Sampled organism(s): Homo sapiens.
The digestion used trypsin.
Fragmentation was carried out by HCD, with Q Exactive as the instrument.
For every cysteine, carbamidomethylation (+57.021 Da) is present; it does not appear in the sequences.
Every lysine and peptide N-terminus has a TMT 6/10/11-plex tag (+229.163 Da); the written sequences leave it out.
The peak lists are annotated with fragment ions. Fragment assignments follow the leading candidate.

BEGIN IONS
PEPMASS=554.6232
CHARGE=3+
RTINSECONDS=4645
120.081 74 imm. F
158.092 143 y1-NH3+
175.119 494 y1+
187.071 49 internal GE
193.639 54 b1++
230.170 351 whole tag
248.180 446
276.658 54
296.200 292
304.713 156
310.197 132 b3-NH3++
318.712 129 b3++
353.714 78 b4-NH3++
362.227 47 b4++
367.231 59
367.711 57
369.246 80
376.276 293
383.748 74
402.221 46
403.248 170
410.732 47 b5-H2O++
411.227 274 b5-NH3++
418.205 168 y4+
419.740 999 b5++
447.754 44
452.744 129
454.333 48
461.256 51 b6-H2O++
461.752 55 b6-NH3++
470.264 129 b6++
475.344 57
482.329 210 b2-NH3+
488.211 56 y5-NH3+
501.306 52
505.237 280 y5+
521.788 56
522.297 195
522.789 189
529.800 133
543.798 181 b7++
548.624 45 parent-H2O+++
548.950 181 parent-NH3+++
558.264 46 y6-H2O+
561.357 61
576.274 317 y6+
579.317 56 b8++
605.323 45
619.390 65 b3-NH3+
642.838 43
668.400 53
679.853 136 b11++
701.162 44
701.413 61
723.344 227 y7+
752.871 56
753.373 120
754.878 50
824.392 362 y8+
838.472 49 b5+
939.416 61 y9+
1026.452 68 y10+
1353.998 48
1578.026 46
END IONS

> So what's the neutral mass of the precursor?
1660.848 Da; that is (m/z − 1.00728) times 3.

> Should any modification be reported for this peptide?
No, there is none to report.

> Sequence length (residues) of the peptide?
It contains 13 residues.

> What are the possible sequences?
RIHSDTFASGGER
Chance of being right: 99%

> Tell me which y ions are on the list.
y1, y4, y5, y6, y7, y8, y9 and y10.